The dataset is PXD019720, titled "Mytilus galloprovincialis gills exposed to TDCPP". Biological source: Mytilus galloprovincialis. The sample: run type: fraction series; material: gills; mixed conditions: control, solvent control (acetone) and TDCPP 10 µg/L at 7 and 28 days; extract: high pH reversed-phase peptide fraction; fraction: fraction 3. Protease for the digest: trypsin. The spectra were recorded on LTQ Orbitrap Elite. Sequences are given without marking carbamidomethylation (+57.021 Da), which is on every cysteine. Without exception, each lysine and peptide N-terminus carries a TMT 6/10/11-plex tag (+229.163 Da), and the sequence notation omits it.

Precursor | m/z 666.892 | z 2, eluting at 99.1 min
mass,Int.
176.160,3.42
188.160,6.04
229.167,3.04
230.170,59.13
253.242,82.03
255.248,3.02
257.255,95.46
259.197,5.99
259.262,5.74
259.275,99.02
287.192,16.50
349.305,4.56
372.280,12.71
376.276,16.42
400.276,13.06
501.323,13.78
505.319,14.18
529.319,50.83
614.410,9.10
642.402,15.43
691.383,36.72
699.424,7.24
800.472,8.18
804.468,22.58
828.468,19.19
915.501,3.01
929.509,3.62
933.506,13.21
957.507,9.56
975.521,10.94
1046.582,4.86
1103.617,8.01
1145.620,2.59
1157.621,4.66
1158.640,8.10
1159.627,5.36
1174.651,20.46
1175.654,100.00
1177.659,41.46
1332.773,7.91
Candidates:
- GLEIGEEK 0.99
Modified residues: only the fixed ones
Chemical formula: C53[13C]8H103N11[15N]2O19
Theoretical neutral mass: 1331.7702 Da
Share of listed intensity explained: 41%
Cleavages seen: 7 of 7
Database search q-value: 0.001
Precursor neutral mass: 1331.769 Da
Peaks accounted for: cleaved tag = 230.170 | b3 = 529.319 | y4 = 691.383 | y5 = 804.468 | b6 = 828.468 | b1 = 287.192 | y1 = 376.276 | b4 = 642.402 | y2 = 505.319 | a3 = 501.323 | y6 = 933.506 | b2 = 400.276 | a2 = 372.280 | b7 = 957.507 | a4 = 614.410 | a6 = 800.472 | parent = 1332.773 | b5 = 699.424 | a1 = 259.197 | a7 = 929.509 | y6-H2O = 915.501